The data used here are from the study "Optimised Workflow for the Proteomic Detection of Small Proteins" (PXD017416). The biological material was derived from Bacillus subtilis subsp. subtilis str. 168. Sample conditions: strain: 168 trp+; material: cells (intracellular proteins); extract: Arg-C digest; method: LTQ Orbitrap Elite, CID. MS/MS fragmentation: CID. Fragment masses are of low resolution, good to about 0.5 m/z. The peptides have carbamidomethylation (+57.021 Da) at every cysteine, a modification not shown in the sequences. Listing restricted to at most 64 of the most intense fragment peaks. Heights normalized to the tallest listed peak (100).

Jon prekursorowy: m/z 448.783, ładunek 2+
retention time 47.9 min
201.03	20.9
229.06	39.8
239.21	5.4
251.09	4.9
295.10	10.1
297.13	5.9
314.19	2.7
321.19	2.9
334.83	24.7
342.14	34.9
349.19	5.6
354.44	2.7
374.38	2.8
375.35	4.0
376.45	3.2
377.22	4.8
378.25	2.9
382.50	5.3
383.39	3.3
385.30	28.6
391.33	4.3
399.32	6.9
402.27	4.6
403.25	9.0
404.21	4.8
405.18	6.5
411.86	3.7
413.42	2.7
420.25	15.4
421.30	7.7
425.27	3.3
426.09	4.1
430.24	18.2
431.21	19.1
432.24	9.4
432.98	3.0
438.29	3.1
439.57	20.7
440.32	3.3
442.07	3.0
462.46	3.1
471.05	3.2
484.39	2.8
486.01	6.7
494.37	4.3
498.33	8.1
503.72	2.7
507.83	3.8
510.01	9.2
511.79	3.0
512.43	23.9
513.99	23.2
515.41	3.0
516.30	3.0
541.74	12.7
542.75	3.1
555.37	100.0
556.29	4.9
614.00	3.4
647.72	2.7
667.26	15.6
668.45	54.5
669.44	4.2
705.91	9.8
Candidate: DLIGLPIR
Confidence: firm
Next best: none close
PTMs: none
Formula: C41H73N11O11
Calculated monoisotopic mass: 895.5491 Da
Intensity explained: 53%
Cleavages seen: 4 of 7
Residues whose order the peaks leave open: D1-L2, P6-R8
Peak assignments: 555.37 y5, 668.45 y6, 229.06 b2, 342.14 b3, 385.30 y3, 334.83 y6²⁺, 512.43 b5, 201.03 a2, 498.33 y4, 399.32 b4, 556.29 y5 iso1, 494.37 b5-H2O, 669.44 y6 iso1, 314.19 a3